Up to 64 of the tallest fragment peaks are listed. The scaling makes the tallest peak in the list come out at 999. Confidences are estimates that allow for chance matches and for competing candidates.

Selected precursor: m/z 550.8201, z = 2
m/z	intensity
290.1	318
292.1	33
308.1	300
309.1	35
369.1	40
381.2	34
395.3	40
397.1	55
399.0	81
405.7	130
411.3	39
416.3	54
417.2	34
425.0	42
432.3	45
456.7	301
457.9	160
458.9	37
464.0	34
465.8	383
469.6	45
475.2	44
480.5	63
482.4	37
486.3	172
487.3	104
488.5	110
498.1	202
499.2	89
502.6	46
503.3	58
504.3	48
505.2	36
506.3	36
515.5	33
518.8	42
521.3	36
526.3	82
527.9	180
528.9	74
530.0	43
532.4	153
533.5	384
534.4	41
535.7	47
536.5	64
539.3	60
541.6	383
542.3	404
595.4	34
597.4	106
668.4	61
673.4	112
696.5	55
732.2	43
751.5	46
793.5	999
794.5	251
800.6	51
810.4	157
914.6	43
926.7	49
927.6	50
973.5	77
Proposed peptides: {"GLHPTLIH[Carbamidomethyl]R": 0.90}
Modified residues: carbamidomethylation on H8
Error: +0.5 ppm
Intensity explained: 40%
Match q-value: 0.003
Peak labels: y6 793.5 | y7²⁺ 465.8 | precursor-H2O²⁺ 541.6 | b3-H2O 290.1 | b3 308.1 | y6 M+1 794.5 | b5-H2O 488.5 | y5 696.5 | b8 926.7 | y2 369.1 | y3 482.4 | y4 595.4

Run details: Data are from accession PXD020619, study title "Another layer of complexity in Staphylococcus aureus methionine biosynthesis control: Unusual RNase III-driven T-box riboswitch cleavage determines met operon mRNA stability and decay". Sample source (organism): Staphylococcus aureus subsp. aureus str. Newman. Digestion protease: trypsin. The data were collected using CID fragmentation. Fragment m/z values are accurate only to about 0.5.